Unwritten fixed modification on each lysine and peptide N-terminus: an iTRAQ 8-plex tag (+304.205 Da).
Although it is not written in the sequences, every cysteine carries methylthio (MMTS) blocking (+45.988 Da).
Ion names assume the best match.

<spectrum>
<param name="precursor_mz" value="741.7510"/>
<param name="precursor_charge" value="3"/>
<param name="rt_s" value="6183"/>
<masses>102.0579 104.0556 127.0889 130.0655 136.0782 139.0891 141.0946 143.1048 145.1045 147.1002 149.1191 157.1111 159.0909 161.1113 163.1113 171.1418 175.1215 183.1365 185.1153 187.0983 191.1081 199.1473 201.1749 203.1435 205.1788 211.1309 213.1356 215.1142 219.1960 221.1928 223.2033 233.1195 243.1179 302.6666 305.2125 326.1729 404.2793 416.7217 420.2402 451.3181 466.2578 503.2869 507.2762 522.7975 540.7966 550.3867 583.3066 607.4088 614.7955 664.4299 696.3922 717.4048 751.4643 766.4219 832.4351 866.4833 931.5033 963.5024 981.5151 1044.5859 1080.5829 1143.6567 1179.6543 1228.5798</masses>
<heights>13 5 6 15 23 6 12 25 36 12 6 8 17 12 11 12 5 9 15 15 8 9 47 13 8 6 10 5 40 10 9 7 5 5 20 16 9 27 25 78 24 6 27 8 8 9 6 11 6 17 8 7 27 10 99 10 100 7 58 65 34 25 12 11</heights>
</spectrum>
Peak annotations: y1 at 451.3181, y2 at 550.3867, y3 at 607.4088, y4 at 664.4299, y5 at 751.4643, y6 at 866.4833, y7 at 981.5151, y8 at 1080.5829, y8^2 at 540.7966, y9 at 1179.6543, b1 at 420.2402, b2 at 507.2762, b4 at 717.4048, b5 at 832.4351, b6 at 931.5033, b7 at 1044.5859, b8 at 1143.6567, y7-18 at 963.5024, int PLD at 326.1729, cleaved tag at 305.2125
Best match: DSPLDVIVVN[Deamidated]DSGGVK
Conf.: 0.99
Also possible: none found
Modified residues: deamidation on N10
Molecular formula: C83[13C]14H163N23[15N]2O33
Error: +2.5 ppm
Intensity explained: 54%
Cleavages seen: 14 of 15
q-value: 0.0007
Protein: Glyceraldehyde-3-phosphate dehydrogenase (Lalb_Chr23g0265641, A0A6A5LWF9)
Location: 109-124
Observed mass: 2222.231 Da

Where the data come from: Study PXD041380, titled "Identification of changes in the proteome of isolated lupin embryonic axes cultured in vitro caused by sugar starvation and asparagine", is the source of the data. Species listed for the study: Lupinus albus and Lupinus mutabilis. Recorded for this sample: material: embryonic axes; time: 96 h in vitro culture; medium: Heller medium. enzyme=trypsin. What were the spectra measured on? Q Exactive.